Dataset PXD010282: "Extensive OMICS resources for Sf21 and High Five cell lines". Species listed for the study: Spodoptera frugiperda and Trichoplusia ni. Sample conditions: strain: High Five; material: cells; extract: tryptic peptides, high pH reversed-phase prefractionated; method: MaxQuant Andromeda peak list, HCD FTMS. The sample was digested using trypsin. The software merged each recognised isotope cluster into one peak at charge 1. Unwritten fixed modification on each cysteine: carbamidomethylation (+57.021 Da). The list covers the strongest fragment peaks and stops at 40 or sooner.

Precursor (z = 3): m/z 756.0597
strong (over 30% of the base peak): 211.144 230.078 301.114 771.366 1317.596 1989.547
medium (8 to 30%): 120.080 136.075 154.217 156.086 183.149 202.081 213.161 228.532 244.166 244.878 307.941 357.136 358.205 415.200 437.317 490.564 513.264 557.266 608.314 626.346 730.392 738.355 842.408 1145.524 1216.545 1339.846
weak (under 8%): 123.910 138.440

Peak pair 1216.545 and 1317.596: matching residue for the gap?
A residue mass of 101.048, that of threonine (T), matches the observed gap of 101.051.

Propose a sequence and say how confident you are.
DNALVLPILTADSTAYSYNPK (almost certain, 99%)

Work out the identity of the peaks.
* 244.17 = y2
* 358.21 = y3
* 608.31 = y5
* 771.37 = y6
* 842.41 = y7
* 1145.52 = y10
* 1216.55 = y11
* 1317.60 = y12
* 230.08 = b2
* 301.11 = b3
* 513.26 = b5
* 626.35 = b6
* 202.08 = a2
* 183.15 = int LP-28
* 211.14 = int LP
* 213.16 = int LV
* 136.08 = imm(Y)

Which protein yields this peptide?
Dolichyl-diphosphooligosaccharide--protein glycosyltransferase 48 kDa subunit (LOC113504454, A0A7E5WQV8, Trichoplusia ni), residues 182 to 202.

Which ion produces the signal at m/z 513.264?
That's b5 at m/z 513.264, in other words the first 5 residues (DNALV), charge 1+.

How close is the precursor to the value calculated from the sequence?
Taking 756.0582 as the calculated m/z, the error equals +1.9 ppm.

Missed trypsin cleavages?
No.